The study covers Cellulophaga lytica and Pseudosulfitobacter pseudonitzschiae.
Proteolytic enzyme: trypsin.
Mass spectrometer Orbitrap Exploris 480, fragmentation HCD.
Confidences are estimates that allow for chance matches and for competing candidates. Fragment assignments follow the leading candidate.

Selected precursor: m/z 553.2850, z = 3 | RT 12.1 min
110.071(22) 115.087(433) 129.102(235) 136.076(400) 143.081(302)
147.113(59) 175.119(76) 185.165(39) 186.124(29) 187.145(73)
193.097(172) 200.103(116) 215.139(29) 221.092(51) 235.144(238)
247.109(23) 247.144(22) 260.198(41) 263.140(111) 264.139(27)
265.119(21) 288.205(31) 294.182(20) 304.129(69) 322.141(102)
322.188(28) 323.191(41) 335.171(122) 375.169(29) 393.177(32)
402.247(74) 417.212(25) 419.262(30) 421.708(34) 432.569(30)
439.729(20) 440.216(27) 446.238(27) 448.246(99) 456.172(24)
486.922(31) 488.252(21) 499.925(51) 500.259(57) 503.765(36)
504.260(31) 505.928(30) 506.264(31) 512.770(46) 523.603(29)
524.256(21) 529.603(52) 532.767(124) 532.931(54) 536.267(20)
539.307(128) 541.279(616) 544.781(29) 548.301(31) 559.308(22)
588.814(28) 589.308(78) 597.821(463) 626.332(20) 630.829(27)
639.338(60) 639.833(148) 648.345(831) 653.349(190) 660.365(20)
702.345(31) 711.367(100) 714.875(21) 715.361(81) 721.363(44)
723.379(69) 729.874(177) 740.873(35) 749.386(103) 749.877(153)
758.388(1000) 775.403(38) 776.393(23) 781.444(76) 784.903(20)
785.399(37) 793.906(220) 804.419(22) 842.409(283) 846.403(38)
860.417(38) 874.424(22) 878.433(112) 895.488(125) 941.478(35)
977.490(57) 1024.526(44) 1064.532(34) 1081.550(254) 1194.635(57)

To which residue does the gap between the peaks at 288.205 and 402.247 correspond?
Peak-to-peak difference 114.042; matches asparagine (N), residue mass 114.043.

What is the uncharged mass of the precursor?
The value is 1656.833 Da, the product of (m/z − 1.00728) and 3.

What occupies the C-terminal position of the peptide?
Arginine [R].

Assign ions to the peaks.
175.119  y1
288.205  y2
402.247  y3
539.307  y4
653.349  y5
781.444  y6
895.488  y7
448.246  y7^2
1024.526  y8
512.770  y8^2
1081.550  y9
541.279  y9^2
1194.635  y10
597.821  y10^2
648.345  y11^2
729.874  y12^2
486.922  y12^3
758.388  y13^2
505.928  y13^3
793.906  y14^2
529.603  y14^3
143.081  b2
200.103  b3
439.729  y7-NH3^2
503.765  y8-H2O^2
504.260  y8-NH3^2
1064.532  y9-NH3
532.767  y9-NH3^2
588.814  y10-H2O^2
589.308  y10-NH3^2
639.338  y11-H2O^2
639.833  y11-NH3^2
721.363  y12-NH3^2
749.386  y13-H2O^2
749.877  y13-NH3^2
784.903  y14-H2O^2
785.399  y14-NH3^2
115.087  a2
187.145  int TL-CO
193.097  int GY-CO
215.139  int TL
221.092  int GY
247.109  int YT-H2O
265.119  int YT
304.129  int GYT-H2O
322.141  int GYT
393.177  int AGYT
110.071  immonium H
136.076  immonium Y
506.264  y13^3 iso1

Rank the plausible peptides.
AAGYTLGENKNHNLR [0.99]